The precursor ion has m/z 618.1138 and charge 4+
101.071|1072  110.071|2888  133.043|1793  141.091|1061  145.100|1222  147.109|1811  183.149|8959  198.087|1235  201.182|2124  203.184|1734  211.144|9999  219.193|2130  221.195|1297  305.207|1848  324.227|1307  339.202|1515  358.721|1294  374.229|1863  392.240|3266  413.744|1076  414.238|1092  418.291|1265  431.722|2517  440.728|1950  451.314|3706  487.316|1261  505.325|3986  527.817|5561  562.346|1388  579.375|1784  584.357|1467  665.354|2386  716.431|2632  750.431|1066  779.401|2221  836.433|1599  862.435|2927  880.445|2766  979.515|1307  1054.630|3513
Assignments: imm. Q 101.071 | imm. H 110.071 | imm. C(cam) 133.043 | int. IP-CO 183.149 | int. IP 211.144 | int. IPI 324.227 | int. PLQ 339.202 | y3^2+ 358.721 | b1 392.240 | y4-NH3^2+ 414.238 | y1 451.314 | b2-H2O 487.316 | b2 505.325 | y6^2+ 527.817 | y2-NH3 562.346 | y2 579.375 | y7^2+ 584.357 | b3 665.354 | y3 716.431 | b4 779.401 | b5-H2O 862.435 | b5 880.445 | b6 979.515 | y6 1054.630
Top hit: [+304.2054]-SLC[+57.0215]NTVIPIIPLQHQK[+304.2054], confident, 99%
Modified residues: an iTRAQ 8-plex tag on the N-terminus, carbamidomethylation on C3 and an iTRAQ 8-plex tag on K16; Formula: C97[13C]14H189N29[15N]2O29S; Calculated mass: 2468.4399 Da; Share of listed intensity explained: 73%; Bond coverage: 11 of 15; From protein: E3 ubiquitin-protein ligase (UBR1, A0A452FHV0); Protein's organism: Capra hircus; Residues whose order the peaks leave open: I7-I9, P11-Q13

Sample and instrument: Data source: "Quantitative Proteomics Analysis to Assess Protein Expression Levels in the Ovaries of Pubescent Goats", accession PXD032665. The sample analysed here came from Capra hircus. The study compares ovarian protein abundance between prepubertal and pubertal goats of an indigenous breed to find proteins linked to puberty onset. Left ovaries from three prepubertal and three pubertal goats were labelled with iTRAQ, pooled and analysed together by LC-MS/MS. The sample: strain: Anhui white goat; material: ovary; itraq mix: prepubertal and pubertal ovaries. Peptides were produced with trypsin as the protease. Mass spectrometer used: Q Exactive HF.